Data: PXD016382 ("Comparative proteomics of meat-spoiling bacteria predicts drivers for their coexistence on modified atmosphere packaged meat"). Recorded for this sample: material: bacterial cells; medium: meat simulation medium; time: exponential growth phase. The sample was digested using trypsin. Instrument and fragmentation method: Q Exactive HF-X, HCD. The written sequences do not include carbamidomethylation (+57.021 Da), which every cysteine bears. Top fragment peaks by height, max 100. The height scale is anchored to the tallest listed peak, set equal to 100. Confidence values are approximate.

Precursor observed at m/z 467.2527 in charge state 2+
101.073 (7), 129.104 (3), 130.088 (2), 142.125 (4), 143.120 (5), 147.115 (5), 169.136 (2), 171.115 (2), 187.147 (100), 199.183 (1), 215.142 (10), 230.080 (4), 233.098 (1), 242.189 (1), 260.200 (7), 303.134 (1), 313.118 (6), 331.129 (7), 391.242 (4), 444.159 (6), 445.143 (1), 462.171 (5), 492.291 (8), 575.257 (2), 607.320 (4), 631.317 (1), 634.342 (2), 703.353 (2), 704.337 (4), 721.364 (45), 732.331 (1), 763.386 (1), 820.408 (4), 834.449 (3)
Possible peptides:
  IGEGASMLR [80%]
  IGEGAAM[Oxidation]LR [5%]
The evidence is split between these peptides.
Labelled peaks (best match): 143.120 a2 | 820.408 y8 | 634.342 y6 | 171.115 b2 | 763.386 y7